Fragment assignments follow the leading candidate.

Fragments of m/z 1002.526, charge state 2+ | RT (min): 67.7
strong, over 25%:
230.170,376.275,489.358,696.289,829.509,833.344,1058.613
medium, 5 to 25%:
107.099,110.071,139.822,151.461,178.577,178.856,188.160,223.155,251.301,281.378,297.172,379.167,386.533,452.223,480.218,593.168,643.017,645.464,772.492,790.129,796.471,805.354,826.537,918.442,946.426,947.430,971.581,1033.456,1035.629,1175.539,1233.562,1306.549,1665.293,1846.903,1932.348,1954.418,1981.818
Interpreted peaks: 110.071 is imm. H | 230.170 is tag ion | 376.275 is y1 | 379.167 is b1 | 452.223 is a2 | 480.218 is b2 | 489.358 is y2 | 696.289 is b4 | 772.492 is y4 | 805.354 is a5 | 829.509 is y5 | 833.344 is b5 | 946.426 is b6 | 947.430 is b6+i | 971.581 is y7 | 1033.456 is b7 | 1058.613 is y8 | 1175.539 is b9
Top candidate: (tmt)-C(mmts)TTDHISAAGPWLK(tmt) (99%)
Modified residues: a TMT 6/10/11-plex tag on the N-terminus, methylthio (MMTS) blocking on C1 and a TMT 6/10/11-plex tag on K14; Elemental formula: C83[13C]8H144N20[15N]2O24S2; Theoretical neutral mass: 2003.0374 Da; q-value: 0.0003; Protein match: Aconitate hydratase, mitochondrial (ACO2, G1TUX2); Protein positions: 610-623; Protein's organism: Oryctolagus cuniculus; Neutral mass: 2003.037 Da; Residues the ladder does not order: T3-D4, P11-W12

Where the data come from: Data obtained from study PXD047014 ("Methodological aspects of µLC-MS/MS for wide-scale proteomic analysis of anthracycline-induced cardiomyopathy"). Derived from Oryctolagus cuniculus. LV myocardium lysed in SDC/urea, TCEP/MMTS, acetone precipitation, Lys-C/trypsin digestion, TMT 10-plex labelling and pooling, high-pH reversed-phase fractionation, microflow (HALO C18, 1 mm) or nanoflow LC on Q Exactive Plus, positive mode MS2. The sample: strain: New Zealand White; material: left ventricular myocardium; tmt channels: daunorubicin-treated and saline control, 3 animals each. Digestion of the proteins employed trypsin. MS2 fragmentation method: HCD.